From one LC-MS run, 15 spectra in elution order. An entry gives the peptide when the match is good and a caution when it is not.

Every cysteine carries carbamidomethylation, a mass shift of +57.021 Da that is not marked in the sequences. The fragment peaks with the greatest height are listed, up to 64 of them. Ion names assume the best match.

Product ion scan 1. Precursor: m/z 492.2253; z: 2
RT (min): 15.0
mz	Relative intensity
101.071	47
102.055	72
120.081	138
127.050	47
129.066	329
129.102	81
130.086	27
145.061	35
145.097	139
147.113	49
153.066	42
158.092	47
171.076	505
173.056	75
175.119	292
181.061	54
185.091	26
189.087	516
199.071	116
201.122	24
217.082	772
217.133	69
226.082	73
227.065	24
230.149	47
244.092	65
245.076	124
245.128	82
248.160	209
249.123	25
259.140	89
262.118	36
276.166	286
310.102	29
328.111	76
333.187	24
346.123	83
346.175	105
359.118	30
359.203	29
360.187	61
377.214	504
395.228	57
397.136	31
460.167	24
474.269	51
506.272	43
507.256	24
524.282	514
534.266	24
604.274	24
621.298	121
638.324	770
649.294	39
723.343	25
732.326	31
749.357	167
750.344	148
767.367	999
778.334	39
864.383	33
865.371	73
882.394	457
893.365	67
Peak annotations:
175.119 → y1 +R
276.166 → y2 +T
377.214 → y3 +T
524.282 → y4 +F
638.324 → y5 +N
767.367 → y6 +E
882.394 → y7 +D
217.082 → b2 +TD
346.123 → b3 +E
460.167 → b4 +N
158.092 → y1-NH3
259.140 → y2-NH3
359.203 → y3-H2O
360.187 → y3-NH3
506.272 → y4-H2O
507.256 → y4-NH3
621.298 → y5-NH3
749.357 → y6-H2O
750.344 → y6-NH3
864.383 → y7-H2O
865.371 → y7-NH3
199.071 → b2-H2O
328.111 → b3-H2O
189.087 → a2
226.082 → int. EN-H2O
227.065 → int. DE-H2O
244.092 → int. EN
245.076 → int. DE
249.123 → int. FT
262.118 → int. NF
359.118 → int. DEN
102.055 → imm(E)
120.081 → imm(F)
Call: TDENFTTR (confidence 99%)
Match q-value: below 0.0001

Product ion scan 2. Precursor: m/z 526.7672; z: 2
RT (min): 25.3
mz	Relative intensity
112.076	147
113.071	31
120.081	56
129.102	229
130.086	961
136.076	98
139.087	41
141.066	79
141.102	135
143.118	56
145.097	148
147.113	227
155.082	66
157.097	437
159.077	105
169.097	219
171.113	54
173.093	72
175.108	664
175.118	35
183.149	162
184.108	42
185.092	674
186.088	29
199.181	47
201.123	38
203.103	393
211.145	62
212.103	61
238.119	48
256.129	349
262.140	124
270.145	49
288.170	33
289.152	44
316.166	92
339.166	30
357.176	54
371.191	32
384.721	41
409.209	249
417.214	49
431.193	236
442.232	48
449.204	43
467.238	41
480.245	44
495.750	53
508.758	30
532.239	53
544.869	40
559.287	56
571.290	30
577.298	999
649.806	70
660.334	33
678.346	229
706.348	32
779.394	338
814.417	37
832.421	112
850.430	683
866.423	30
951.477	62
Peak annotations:
147.113 → y1 +K
262.140 → y2 +D
409.209 → y3 +F
480.245 → y4 +A
577.298 → y5 +P
289.152 → y5^2+
678.346 → y6 +T
779.394 → y7 +T
850.430 → y8 +A
951.477 → y9 +T
203.103 → b2 +TT
129.102 → y1-H2O
130.086 → y1-NH3
559.287 → y5-H2O
660.334 → y6-H2O
832.421 → y8-H2O
467.238 → y9-H2O^2+
185.092 → b2-H2O
256.129 → b3-H2O
357.176 → b4-H2O
175.108 → a2
141.102 → int. PA-CO
145.097 → int. TA-CO
155.082 → int. TA-H2O
169.097 → int. PA
173.093 → int. TA
270.145 → int. TPA
316.166 → int. PAF
371.191 → int. ATTP
417.214 → int. TPAF
431.193 → int. PAFD
120.081 → imm(F)
Call: TTATTPAFDK (confidence 99%)
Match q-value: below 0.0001

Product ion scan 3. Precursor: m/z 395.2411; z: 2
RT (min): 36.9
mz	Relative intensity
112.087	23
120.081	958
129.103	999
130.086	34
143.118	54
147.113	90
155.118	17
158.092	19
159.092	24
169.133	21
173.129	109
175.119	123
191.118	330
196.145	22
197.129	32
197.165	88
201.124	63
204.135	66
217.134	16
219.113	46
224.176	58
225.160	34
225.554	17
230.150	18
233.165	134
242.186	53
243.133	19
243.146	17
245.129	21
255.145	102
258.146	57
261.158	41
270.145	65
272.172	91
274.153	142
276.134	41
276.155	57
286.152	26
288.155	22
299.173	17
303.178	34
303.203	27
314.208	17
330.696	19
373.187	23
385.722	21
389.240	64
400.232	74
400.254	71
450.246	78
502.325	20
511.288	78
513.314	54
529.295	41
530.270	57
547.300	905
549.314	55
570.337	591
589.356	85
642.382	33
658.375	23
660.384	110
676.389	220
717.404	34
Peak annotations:
147.113 → y1 +K
276.155 → y2 +E
389.240 → y3 +L
502.325 → y4 +I
589.356 → y5 +S
676.389 → y6 +S
201.124 → b2 +LS
288.155 → b3 +S
129.103 → y1-H2O
130.086 → y1-NH3
258.146 → y2-H2O
658.375 → y6-H2O
270.145 → b3-H2O
173.129 → a2
Call: LSSILEK (confidence 20%) or ISSLLEK (confidence 20%) or ISSILEK (confidence 20%) or LSSLLEK (confidence 20%)
Likely co-fragmented peptide: FLEPVGK, charge 2, m/z 395.23; its peaks: y2 204.135, b2 261.158, y3 303.203, y4 400.254, y5 529.295, y6 642.382

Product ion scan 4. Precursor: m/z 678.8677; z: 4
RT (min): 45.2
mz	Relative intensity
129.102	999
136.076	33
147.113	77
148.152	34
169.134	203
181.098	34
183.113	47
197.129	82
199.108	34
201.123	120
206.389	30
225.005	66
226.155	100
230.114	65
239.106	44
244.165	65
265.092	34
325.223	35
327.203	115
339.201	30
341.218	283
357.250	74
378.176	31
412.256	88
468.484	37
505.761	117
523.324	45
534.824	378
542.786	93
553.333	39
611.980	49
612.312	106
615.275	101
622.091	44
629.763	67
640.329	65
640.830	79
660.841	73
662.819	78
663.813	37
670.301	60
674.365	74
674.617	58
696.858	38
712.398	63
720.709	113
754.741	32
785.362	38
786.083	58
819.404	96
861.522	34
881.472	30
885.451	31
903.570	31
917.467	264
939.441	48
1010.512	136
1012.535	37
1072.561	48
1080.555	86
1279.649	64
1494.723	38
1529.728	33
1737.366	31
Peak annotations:
147.113 → y1 +K
244.165 → y2 +P
341.218 → y3 +P
412.256 → y4 +A
785.362 → y7 +EDE
1010.512 → y9 +PK
505.761 → y9^2+
1279.649 → y12 +PTA
640.329 → y12^2+
819.404 → y15^2+ +TQE
917.467 → y17^2+ +PV
611.980 → y17^3+
1080.555 → y20^2+ +PTK
720.709 → y20^3+
786.083 → y22^3+ +PV
553.333 → b5
129.102 → y1-H2O
226.155 → y2-H2O
339.201 → b3-H2O
861.522 → b8-H2O
201.123 → a2
674.365 → precursor-H2O^4+
325.223 → int. VKP
327.203 → int. PTK
523.324 → int. PVPTK
670.301 → int. PKEDEA
612.312 → y17^3+ iso1
640.830 → y12^2+ iso1
674.617 → precursor-H2O^4+ iso1
Call: EVKPVPTKPVTQEPTAPKEDEAPPK (confidence 90%)
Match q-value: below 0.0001

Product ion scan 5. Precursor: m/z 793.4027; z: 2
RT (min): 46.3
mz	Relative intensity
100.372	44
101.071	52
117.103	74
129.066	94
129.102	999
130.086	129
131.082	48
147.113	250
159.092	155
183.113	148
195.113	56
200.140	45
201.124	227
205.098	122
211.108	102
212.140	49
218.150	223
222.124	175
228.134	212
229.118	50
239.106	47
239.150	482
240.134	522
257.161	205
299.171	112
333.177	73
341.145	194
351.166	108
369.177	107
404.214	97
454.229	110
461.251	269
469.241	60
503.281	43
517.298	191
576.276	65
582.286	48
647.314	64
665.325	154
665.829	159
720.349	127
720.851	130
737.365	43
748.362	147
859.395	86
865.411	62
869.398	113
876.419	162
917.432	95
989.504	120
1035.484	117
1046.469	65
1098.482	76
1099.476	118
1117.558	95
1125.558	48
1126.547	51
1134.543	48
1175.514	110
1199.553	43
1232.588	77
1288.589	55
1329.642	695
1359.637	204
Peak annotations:
147.113 → y1 +K
218.150 → y2 +A
461.251 → y4 +GW
576.276 → y5 +D
647.314 → y6 +A
748.362 → y7 +T
876.419 → y8 +Q
989.504 → y9 +L
1117.558 → y10 +Q
1232.588 → y11 +D
1329.642 → y12 +P
665.325 → y12^2+
257.161 → b2 +KQ
469.241 → b4 +PD
1125.558 → b10
720.349 → b13^2+ +GWA
129.102 → y1-H2O
130.086 → y1-NH3
200.140 → y2-H2O
201.124 → y2-NH3
859.395 → y8-NH3
239.150 → b2-H2O
240.134 → b2-NH3
341.145 → int. QPD
454.229 → int. PDQL
582.286 → int. PDQLQ
101.071 → imm(Q)
159.092 → imm(W)
665.829 → y12^2+ iso1
720.851 → b13^2+ iso1
Call: KQPDQLQTADGWAK (confidence 99%)
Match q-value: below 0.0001

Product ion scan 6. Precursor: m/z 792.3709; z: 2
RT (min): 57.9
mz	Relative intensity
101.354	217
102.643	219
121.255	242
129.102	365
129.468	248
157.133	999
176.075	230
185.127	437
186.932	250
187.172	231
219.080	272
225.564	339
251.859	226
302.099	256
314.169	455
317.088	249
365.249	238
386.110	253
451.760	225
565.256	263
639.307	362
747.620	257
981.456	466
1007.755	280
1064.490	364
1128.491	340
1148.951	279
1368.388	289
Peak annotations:
639.307 → y6
981.456 → y9 +NDI
1128.491 → y10 +M(ox)
185.127 → b2 +AL
314.169 → b3 +E
129.102 → y1-H2O
1064.490 → y10-CH4SO
157.133 → a2
Call: ALEAAM(ox)NDINSSFGK (confidence 90%)
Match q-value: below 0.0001

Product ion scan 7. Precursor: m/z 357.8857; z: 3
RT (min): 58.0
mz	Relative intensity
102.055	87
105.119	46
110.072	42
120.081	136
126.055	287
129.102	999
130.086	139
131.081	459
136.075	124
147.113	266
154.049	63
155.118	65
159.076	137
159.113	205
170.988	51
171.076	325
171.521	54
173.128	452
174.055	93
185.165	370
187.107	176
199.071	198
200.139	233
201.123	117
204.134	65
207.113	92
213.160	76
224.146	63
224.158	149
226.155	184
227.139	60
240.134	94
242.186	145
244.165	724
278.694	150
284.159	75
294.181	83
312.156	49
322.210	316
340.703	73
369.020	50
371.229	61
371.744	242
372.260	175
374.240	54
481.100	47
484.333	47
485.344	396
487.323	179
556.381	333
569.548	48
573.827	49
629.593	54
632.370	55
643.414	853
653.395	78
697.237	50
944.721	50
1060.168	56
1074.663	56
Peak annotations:
147.113 → y1 +K
244.165 → y2 +P
372.260 → y3 +K
485.344 → y4 +L
556.381 → y5 +A
278.694 → y5^2+
643.414 → y6 +S
322.210 → y6^2+
371.744 → y7^2+ +V
129.102 → y1-H2O
130.086 → y1-NH3
226.155 → y2-H2O
227.139 → y2-NH3
199.071 → b2-H2O
312.156 → b3-H2O
102.055 → a1
371.229 → int. IVSA
Call: ESIVSALKPK (confidence 99%)
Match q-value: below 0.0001

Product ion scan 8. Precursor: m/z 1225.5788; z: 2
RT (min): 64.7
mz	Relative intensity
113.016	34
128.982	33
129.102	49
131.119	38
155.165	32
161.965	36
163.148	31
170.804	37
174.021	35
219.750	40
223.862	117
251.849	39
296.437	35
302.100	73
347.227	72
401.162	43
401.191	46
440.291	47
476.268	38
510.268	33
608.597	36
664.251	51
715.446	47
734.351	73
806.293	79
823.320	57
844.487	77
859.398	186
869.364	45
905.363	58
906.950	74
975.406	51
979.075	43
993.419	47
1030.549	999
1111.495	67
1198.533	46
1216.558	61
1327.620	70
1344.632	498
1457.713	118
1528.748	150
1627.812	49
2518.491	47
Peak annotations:
347.227 → y3 +LSK
476.268 → y4 +E
734.351 → y6 +EE
1344.632 → y13
1457.713 → y14 +L
1528.748 → y15 +A
1627.812 → y16 +V
906.950 → y18^2+ +NA
823.320 → b9
993.419 → b11 +VA
129.102 → y1-H2O
806.293 → b9-NH3
905.363 → b10-NH3
975.406 → b11-H2O
1216.558 → precursor-H2O^2+
Call: GGSTGYDNAVALPAGGRGDEEELSK (confidence 90%)
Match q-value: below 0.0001

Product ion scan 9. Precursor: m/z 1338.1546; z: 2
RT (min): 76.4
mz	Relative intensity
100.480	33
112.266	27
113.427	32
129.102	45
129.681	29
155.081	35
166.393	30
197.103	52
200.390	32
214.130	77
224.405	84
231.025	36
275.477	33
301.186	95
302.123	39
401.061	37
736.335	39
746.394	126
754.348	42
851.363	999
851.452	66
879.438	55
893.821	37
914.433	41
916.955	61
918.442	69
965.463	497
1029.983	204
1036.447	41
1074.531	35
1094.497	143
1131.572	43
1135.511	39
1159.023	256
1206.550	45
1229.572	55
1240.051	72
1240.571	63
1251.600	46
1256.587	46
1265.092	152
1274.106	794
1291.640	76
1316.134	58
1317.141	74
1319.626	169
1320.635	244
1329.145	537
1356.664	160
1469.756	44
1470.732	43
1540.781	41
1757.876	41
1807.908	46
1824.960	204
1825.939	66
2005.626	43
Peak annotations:
746.394 → y6
918.442 → y8 +GD
1074.531 → y9 +R
1131.572 → y10 +G
1356.664 → y13 +PAG
1469.756 → y14 +L
1540.781 → y15 +A
1824.960 → y18 +NAV
214.130 → b2 +GR
736.335 → b8
851.363 → b9 +D
1036.447 → b11 +NA
1135.511 → b12 +V
1206.550 → b13 +A
1319.626 → b14 +L
1757.876 → b19
879.438 → b19^2+
965.463 → b21^2+ +GD
1029.983 → b22^2+ +E
1094.497 → b23^2+ +E
1159.023 → b24^2+ +E
1265.092 → b26^2+ +LV
129.102 → y1-H2O
1807.908 → y18-NH3
197.103 → b2-NH3
1256.587 → b26-NH3^2+
1291.640 → a14
1329.145 → precursor-H2O^2+
1320.635 → b14 iso1
Call: GRGGSTGYDNAVALPAGGRGDEEELVK (confidence 99%)
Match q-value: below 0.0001

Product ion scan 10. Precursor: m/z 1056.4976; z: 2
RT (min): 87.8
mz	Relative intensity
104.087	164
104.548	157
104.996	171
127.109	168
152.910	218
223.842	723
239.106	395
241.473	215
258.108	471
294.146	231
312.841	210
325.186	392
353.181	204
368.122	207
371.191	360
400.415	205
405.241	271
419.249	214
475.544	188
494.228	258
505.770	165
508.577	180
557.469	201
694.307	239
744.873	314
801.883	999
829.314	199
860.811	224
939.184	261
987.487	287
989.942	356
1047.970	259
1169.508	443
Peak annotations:
294.146 → y2 +M(ox)K
494.228 → y4 +AE
694.307 → y6 +AE
1169.508 → y11
258.108 → b3 +EGA
371.191 → b4 +I
353.181 → b4-H2O
1047.970 → precursor-NH3^2+
Call: EGAIVSASDISAAM(ox)VAEAEM(ox)K (confidence 90%)
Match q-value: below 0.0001

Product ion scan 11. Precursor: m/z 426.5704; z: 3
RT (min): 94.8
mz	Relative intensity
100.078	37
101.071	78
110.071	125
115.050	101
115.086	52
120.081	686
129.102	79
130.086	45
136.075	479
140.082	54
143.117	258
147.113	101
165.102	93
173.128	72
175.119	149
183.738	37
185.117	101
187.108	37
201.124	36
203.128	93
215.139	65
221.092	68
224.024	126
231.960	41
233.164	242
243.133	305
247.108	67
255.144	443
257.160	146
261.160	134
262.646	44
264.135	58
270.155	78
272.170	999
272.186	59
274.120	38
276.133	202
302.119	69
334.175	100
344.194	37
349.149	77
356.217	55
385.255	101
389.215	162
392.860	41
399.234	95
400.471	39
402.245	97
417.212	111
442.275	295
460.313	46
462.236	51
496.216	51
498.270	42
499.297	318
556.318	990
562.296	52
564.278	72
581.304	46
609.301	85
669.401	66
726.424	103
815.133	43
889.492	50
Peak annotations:
175.119 → y1 +R
272.170 → y2 +P
385.255 → y3 +I
442.275 → y4 +G
499.297 → y5 +G
556.318 → y6 +G
669.401 → y7 +L
726.424 → y8 +G
889.492 → y9 +Y
261.160 → b2 +IF
389.215 → b3 +Q
609.301 → b5 +YG
255.144 → y2-NH3
233.164 → a2
581.304 → a5
115.050 → int. GG
221.092 → int. YG
276.133 → int. FQ
334.175 → int. YGL
349.149 → int. QYG
462.236 → int. QYGL
496.216 → int. FQYG
101.071 → imm(Q)
120.081 → imm(F)
136.075 → imm(Y)
Call: IFQYGLGGGIPR (confidence 99%)
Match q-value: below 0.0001

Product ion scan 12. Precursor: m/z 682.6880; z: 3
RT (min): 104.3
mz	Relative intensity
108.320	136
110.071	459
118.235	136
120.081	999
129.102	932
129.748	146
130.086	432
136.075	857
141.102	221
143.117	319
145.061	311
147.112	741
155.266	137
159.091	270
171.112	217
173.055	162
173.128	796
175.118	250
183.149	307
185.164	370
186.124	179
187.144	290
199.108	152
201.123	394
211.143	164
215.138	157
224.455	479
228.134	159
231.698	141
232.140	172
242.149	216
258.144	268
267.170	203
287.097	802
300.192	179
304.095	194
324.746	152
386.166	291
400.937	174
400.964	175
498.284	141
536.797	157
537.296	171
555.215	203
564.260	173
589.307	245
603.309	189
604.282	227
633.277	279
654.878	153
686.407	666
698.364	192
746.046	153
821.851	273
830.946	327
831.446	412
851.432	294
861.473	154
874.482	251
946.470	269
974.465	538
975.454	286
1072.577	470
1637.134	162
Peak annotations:
147.112 → y1 +K
686.407 → y6
874.482 → y8 +TS
1072.577 → y10 +PT
536.797 → y10^2+
830.946 → y15^2+
173.055 → b2 +DG
287.097 → b3 +N
386.166 → b4 +V
974.465 → b9
129.102 → y1-H2O
130.086 → y1-NH3
258.144 → y2-H2O
145.061 → a2
946.470 → a9
120.081 → imm(F)
537.296 → y10^2+ iso1
831.446 → y15^2+ iso1
Call: DGNVVDRFAPTTSPLSIEK (confidence 90%)
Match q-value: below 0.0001

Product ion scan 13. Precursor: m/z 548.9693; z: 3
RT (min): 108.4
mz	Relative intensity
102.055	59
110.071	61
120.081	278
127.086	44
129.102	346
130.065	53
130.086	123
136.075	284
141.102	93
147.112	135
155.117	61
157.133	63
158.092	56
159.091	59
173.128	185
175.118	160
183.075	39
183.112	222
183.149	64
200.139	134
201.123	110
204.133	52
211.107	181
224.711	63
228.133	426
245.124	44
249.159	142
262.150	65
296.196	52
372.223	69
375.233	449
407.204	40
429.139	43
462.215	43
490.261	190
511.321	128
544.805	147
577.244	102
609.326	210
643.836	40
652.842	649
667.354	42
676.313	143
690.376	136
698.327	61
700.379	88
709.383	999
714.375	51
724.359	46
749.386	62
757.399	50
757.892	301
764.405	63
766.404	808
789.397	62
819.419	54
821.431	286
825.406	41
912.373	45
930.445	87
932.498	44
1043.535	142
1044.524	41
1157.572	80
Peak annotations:
175.118 → y1 +R
262.150 → y2 +S
375.233 → y3 +L
490.261 → y4 +D
690.376 → y6 +SL
819.419 → y7 +E
932.498 → y8 +L
544.805 → y9^2+ +R
609.326 → y10^2+ +E
652.842 → y11^2+ +S
709.383 → y12^2+ +L
766.404 → y13^2+ +N
228.133 → b2 +LN
158.092 → y1-NH3
245.124 → y2-NH3
643.836 → y11-H2O^2+
700.379 → y12-H2O^2+
757.399 → y13-H2O^2+
757.892 → y13-NH3^2+
211.107 → b2-NH3
200.139 → a2
173.128 → int. LS-CO
183.112 → int. LS-H2O
201.123 → int. LS
102.055 → imm(E)
Call: LNLSERLESLDLSR (confidence 99%)
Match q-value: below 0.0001

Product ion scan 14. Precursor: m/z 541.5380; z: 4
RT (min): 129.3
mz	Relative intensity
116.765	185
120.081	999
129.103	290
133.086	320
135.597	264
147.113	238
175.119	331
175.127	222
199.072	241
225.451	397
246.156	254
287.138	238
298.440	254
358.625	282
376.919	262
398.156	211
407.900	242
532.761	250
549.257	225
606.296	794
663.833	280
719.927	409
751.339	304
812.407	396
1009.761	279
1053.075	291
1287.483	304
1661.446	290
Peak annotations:
175.119 → y1 +R
246.156 → y2 +A
532.761 → y9^2+
606.296 → y10^2+ +F
812.407 → y14^2+
120.081 → imm(F)
Call: KTNPVVAEIFSLMSRDEAR (confidence 90%)
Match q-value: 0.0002

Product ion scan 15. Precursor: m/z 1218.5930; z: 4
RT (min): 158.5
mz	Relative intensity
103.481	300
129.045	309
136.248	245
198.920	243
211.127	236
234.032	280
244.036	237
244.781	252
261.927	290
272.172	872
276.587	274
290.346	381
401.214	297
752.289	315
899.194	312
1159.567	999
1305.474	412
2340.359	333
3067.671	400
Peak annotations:
1159.567 → y9
Call: FANRGWRIYYYYTQWTFTLIAIYFGM(ox)GSLLSIYGCLQYR (confidence 60%)

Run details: The study asks how loss of mitochondrial tRNA and ribosomal protein genes has reshaped the mitochondrial translation machinery, by comparing proteomes of purified mitochondria, purified chloroplasts and total leaf tissue across flowering plants with different mitochondrial gene content. Two biological replicates were taken per species and sample type. This subset holds the Arabidopsis thaliana purified chloroplast replicates. Experimental condition: organism: Arabidopsis thaliana; strain: Col-0; material: purified chloroplasts from rosette leaves; time: about 9 weeks after sowing; medium: potting mix, short day (10 h light); extract: PreOmics iST lysis, S-trap tryptic digest. The protein sample was treated with trypsin for digestion. Setup: Q Exactive HF, HCD.